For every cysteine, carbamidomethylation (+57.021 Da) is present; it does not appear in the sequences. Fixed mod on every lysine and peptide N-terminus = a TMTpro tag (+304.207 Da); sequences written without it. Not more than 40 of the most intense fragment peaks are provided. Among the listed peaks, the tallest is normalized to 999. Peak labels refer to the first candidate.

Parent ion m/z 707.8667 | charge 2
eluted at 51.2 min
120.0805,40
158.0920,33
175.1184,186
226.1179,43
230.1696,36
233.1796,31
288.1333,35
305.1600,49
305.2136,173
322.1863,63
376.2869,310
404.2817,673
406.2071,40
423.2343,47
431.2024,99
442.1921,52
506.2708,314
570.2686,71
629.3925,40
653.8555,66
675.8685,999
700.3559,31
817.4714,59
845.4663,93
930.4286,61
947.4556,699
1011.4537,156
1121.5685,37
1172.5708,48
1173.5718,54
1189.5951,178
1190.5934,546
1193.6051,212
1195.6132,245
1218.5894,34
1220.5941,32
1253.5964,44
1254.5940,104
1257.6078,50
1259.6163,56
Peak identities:
ion	m/z
y1 +R	175.12
y2 +F	322.19
y3 +T	423.23
y4 +M(ox)	570.27
y8	1011.45
b1 +V	404.28
b3 +PQ	629.39
b5 +TD	845.47
y1-NH3	158.09
y2-NH3	305.16
y3-NH3	406.21
y4-CH4SO	506.27
y8-CH4SO	947.46
a1	376.29
a5	817.47
prec-CH4SO(2+)	675.87
internal PQTD	442.19
F immonium	120.08
intact tag	305.21
Rank 1: VPQTDM(ox)TFR [0.99]
Modified residues: oxidation on M6
Elemental formula: C55[13C]7H100N14[15N]2O19S
Theoretical neutral mass: 1413.7247 Da
Explained intensity: 67%
Backbone bonds with an ion: 6 of 8
Protein: Apolipoprotein B-100 (APOB, P04114)
Taxon: Homo sapiens
Precursor neutral mass: 1413.719 Da

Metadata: Taxon: Homo sapiens. Protease for the digest: trypsin. Measured on Orbitrap Exploris 480 (HCD).